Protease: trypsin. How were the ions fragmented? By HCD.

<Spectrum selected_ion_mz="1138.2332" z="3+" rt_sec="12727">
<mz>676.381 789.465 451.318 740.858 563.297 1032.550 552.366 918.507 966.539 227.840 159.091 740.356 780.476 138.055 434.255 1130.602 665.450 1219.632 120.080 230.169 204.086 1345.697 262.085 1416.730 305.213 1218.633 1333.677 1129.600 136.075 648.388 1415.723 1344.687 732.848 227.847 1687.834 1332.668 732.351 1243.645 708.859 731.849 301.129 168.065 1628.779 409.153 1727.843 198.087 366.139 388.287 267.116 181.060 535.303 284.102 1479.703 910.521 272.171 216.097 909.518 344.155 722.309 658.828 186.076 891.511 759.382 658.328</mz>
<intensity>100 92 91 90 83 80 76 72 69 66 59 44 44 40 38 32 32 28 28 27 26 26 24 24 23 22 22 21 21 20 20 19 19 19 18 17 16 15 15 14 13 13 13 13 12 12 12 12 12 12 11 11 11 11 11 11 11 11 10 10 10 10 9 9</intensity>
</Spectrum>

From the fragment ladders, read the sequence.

The neutral mass of the precursor (m/z 1138.2332, 3+) is 3411.678 Da.

y ions read from the C-terminal end; the starting point is water plus a proton (19.018):
y1 451.318: +432.300 = K(+304.21)
y2 552.366: +101.048 = T
y3 665.450: +113.084 = L/I
y4 780.476: +115.026 = D
y5 909.518: +129.042 = E
y6 966.539: +57.021 = G
y7 1129.600: +163.061 = Y
y8 1243.645: +114.045 = N
y9 1344.687: +101.042 = T
y10 1415.723: +71.036 = A
y? 1687.834: +272.111 = a gap, left open
Remaining mass between the last y ion and MH+: 1724.85 = a gap, left open

Start at 1.007 (a proton) and follow the b series from the N-terminus:
b1 434.255: +433.248 = E with the terminal +304.21
b2 563.297: +129.042 = E
b3 676.381: +113.084 = L/I
b4 789.465: +113.084 = L/I
b5 918.507: +129.042 = E
b6 1032.550: +114.043 = N
b7 1218.633: +186.083 = W
b8 1332.668: +114.035 = N
b9 1479.703: +147.035 = M(+15.99)

b 1479.703 plus y 1687.834 differs from the neutral mass plus two protons by 246.16 = maybe F + V; order not shown

From these steps alone: [TMTpro]-EELLENWNM[Oxidation]<gap 246.16><gap 272.111>ATNYGEDLTK[TMTpro]. L stands for leucine or isoleucine, which have the same mass.

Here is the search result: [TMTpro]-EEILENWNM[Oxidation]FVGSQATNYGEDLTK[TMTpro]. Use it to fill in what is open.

- FV: calculated 246.137, observed 246.16
- GSQ: calculated 272.112, observed 272.111
Its calculated mass is 3411.679 Da, and the precursor gives 3411.678.

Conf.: confident, 99%
Ions assigned: 120.08 = immonium F | 136.08 = immonium Y | 159.09 = immonium W | 198.09 = int. SQ-H2O | 216.10 = int. SQ | 262.09 = int. NM[Oxidation] | 301.13 = int. NW | 305.21 = intact tag | 344.16 = int. GSQA | 409.15 = int. NM[Oxidation]F | 434.26 = b1 | 451.32 = y1 | 535.30 = a2 | 552.37 = y2 | 563.30 = b2 | 648.39 = a3 | 665.45 = y3 | 676.38 = b3 | 780.48 = y4 | 789.47 = b4 | 891.51 = y5-H2O | 909.52 = y5 | 910.52 = y5 M+1 | 918.51 = b5 | 966.54 = y6 | 1032.55 = b6 | 1129.60 = y7 | 1218.63 = b7 | 1219.63 = b7 M+1 | 1243.65 = y8 | 1332.67 = b8 | 1333.68 = b8 M+1 | 1344.69 = y9 | 1345.70 = y9 M+1 | 1415.72 = y10 | 1416.73 = y10 M+1 | 1479.70 = b9 | 1687.83 = y13